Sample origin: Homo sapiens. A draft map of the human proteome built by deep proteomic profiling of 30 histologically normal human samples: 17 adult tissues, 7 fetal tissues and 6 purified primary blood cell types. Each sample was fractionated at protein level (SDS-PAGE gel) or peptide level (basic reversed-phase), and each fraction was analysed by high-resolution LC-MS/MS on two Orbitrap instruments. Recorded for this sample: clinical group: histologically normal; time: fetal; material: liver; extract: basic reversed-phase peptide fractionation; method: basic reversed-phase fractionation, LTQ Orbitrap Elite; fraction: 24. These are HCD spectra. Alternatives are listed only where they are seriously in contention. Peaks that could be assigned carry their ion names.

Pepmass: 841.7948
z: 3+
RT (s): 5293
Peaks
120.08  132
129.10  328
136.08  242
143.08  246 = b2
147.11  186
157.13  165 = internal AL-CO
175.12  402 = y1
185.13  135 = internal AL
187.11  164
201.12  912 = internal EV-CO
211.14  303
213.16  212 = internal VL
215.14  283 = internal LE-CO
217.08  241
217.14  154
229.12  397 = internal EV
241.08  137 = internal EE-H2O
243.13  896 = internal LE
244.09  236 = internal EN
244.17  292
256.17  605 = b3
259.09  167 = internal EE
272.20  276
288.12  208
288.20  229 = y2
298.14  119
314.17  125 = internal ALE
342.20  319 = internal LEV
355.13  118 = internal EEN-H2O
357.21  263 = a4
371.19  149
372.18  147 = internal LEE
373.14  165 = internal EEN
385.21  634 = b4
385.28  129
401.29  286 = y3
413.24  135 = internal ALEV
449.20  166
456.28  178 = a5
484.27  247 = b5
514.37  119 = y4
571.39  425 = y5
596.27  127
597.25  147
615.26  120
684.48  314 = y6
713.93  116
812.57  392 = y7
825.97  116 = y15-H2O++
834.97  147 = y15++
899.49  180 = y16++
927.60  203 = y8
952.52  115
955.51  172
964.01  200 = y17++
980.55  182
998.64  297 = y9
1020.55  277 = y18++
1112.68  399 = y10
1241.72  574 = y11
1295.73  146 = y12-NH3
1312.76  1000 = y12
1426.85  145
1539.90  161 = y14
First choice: AALEVLEEENLAENADKLGIILR (confidence 99%)
Molecular formula: C110H187N29O38; Calculated mass: 2522.3592 Da; Error: +1.3 ppm; Measured neutral mass: 2522.363 Da